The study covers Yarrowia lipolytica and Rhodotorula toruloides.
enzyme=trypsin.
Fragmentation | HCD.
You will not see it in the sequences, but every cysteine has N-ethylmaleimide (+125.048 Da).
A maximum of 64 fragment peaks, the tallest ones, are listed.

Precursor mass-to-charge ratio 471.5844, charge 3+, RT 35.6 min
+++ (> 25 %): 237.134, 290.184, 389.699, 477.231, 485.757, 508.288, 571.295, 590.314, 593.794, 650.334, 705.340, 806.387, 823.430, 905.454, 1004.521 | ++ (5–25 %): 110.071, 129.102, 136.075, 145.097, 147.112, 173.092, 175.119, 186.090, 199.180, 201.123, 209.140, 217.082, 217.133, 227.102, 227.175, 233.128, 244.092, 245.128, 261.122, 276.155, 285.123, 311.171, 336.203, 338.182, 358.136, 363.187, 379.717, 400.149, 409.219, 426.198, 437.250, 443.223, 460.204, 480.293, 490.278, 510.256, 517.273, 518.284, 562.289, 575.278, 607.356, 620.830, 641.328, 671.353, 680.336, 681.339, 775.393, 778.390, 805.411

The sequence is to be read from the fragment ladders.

Neutral mass 1411.731 Da (precursor m/z 471.5844, 3+).

From a start of water plus a proton (19.018), the y ions read from the C-terminal end:
y1 147.112: +128.094 = K
y2 276.155: +129.043 = E
y3 363.187: +87.032 = S
y4 477.231: +114.044 = N
y5 590.314: +113.083 = L/I
y6 705.340: +115.026 = D
y7 806.387: +101.047 = T
y8 905.454: +99.067 = V
y9 1004.521: +99.067 = V
From the last y ion to the whole peptide (MH+): 408.22 = an unresolved gap

b ladder, read from the N-terminal end, beginning with a proton (1.007):
b2 173.092: +172.085 = perhaps A + T (order unknown)
b4 409.219: +236.127 = perhaps H + V (order unknown)
b5 508.288: +99.069 = V
b6 607.356: +99.068 = V
b8 823.430: +216.074 = perhaps D + T, or E + S (order unknown)

Sequence with mass gaps: <gap 172.085><gap 236.127>VVTDLNSEK. Mass does not tell L from I, so L stands for either.

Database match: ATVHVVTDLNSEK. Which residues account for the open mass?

AT weighs 172.085, for the gap of 172.085.
VH weighs 236.127, for the gap of 236.127.
Peptide mass: 1411.731 Da (calculated).

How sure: 99%
Annotated peaks:
ion	m/z
y4	477.23
y7	806.39
y6	705.34
b5	508.29
y5	590.31
y10++	571.30
b8	823.43
int VH	237.13
y8	905.45
y9	1004.52
b6	607.36
b4	409.22
y3	363.19
y12++	671.35
y11++	620.83
int VHV	336.20
a2	145.10
imm H	110.07
b2	173.09
a5	480.29
int TVH	338.18
y1	147.11
b10-NH3++	517.27
int TV	201.12
y4-NH3	460.20
int TVHV	437.25
int VH-CO	209.14
int TD	217.08
y10-H2O++	562.29
y1-H2O	129.10
b5-H2O	490.28
y2	276.16